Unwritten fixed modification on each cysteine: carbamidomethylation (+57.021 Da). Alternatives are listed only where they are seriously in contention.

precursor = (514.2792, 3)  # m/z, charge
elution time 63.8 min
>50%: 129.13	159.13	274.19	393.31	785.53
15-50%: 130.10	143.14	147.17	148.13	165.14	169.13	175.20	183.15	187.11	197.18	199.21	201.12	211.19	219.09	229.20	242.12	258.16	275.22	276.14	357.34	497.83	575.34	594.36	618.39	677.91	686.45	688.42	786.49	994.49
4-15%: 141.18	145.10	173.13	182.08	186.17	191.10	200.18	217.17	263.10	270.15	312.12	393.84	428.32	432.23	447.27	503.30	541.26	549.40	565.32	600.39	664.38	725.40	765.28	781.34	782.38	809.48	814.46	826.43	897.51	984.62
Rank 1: SVAADLGIKPEADVR
How sure: very high, 99%
Mods: none
Elemental formula: C66H113N19O23
Precursor error: -6.4 ppm
Bond coverage: 9 of 14
Species: Prymnesium parvum
Neutral mass: 1539.816 Da
Order not fixed by the main ion series: S1-V2, A4-D5, G7-I8, P10-E11, A12-D13
Peak annotations: a2 (159.13) | b2-H2O (169.13) | y1 (175.20) | b2 (187.11) | b3 (258.16) | y2 (274.19) | b9^2+ (428.32) | b11^2+ (541.26) | y10^2+ (549.40) | y13^2+ (677.91) | y6 (686.45) | y7 (814.46) | y9 (984.62)

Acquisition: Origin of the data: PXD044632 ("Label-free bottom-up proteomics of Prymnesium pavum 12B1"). Sample organism: Prymnesium parvum. Bottom-up label-free proteomics of the haptophyte alga Prymnesium parvum strain 12B1, aimed at finding tryptic peptides that confirm expression of the putative giant PKZILLA polyketide synthase proteins. One cell pellet was digested and injected three times as technical replicates. Recorded for this sample: strain: 12B1; material: lyophilized cell pellet; extract: tryptic peptides (urea/SDS lysate). enzyme=trypsin. Peptides were fragmented with HCD and the spectra were recorded on Orbitrap Fusion. Fragment m/z values are accurate only to about 0.5.